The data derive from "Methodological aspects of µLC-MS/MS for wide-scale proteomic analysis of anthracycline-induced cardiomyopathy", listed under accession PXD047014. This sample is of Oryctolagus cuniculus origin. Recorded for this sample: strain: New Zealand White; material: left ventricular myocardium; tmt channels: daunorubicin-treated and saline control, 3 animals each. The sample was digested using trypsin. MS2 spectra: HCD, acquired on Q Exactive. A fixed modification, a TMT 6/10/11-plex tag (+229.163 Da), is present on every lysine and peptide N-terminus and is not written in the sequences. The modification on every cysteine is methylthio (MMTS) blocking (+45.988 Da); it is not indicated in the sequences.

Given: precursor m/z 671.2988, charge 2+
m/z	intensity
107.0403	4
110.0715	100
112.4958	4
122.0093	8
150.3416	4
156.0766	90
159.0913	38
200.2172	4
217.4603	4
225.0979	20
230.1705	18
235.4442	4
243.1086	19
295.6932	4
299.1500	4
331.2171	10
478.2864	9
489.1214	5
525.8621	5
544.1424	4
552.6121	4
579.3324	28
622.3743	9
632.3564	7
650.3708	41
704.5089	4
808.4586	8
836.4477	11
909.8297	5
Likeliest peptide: TFTAWCNSH (secure, 99%)
Chemical formula: C56[13C]4H85N14[15N]O16S2
Theoretical neutral mass: 1340.5845 Da
Precursor mass error: -1.1 ppm
Intensity explained: 87%
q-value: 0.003
Precursor neutral mass: 1340.583 Da
Fragment annotation:
107.0403	4	unknown
110.0715	100	immonium H
112.4958	4	unknown
122.0093	8	unknown
150.3416	4	unknown
156.0766	90	y1
159.0913	38	immonium W
200.2172	4	unknown
217.4603	4	unknown
225.0979	20	y2-H2O
230.1705	18	whole tag
235.4442	4	unknown
243.1086	19	y2
295.6932	4	unknown
299.1500	4	unknown
331.2171	10	b1
478.2864	9	b2
489.1214	5	y4-NH3
525.8621	5	unknown
544.1424	4	unknown
552.6121	4	unknown
579.3324	28	b3
622.3743	9	a4
632.3564	7	b4-H2O
650.3708	41	b4
704.5089	4	unknown
808.4586	8	a5
836.4477	11	b5
909.8297	5	unknown